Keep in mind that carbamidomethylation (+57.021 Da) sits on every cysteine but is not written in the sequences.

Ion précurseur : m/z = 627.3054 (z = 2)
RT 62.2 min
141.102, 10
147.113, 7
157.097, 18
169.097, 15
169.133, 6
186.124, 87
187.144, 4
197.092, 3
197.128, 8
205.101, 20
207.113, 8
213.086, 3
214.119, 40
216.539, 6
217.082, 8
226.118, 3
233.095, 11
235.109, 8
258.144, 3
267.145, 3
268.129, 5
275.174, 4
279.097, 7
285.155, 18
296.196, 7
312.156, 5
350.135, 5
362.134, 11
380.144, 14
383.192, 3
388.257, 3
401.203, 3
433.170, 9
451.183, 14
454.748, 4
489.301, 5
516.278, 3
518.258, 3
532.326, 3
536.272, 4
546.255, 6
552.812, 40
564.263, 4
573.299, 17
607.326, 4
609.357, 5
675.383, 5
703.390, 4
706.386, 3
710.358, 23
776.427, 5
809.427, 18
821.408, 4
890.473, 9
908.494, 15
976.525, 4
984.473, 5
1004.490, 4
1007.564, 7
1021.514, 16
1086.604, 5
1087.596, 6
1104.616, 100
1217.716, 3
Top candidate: TMMNTWTLQK
Estimated probability: 0.90
Mods: none
Elemental formula: C54H88N14O16S2
Calculated mass: 1252.5944 Da
Share of listed intensity explained: 13%
Bond coverage: 8 of 9
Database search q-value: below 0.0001
From protein: Aminopeptidase (ERAP1, A0AAA9S835)
Taxon: Bos taurus
Neutral mass: 1252.596 Da
Labelled peaks:
147.113 → y1
205.101 → a2
233.095 → b2
258.144 → y2-NH3
275.174 → y2
388.257 → y3
489.301 → y4
675.383 → y5
776.427 → y6
890.473 → y7
1004.490 → y8-NH3
1021.514 → y8
Another precursor seems to contribute: NVAYDTLPVVVHGNGPTK, charge 3, m/z 627.67; its peaks: b2 214.119, b3 285.155, y5 516.278, y6 573.299, y7 710.358, y8 809.427, y9 908.494, y10 1007.564, y11 1104.616

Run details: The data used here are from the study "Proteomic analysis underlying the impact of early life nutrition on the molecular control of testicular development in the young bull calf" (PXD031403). Source organism: Bos taurus. Recorded for this sample: material: testes parenchyma. Proteins were subjected to digestion with trypsin. The instrument in this experiment was Q Exactive; ions were fragmented by HCD.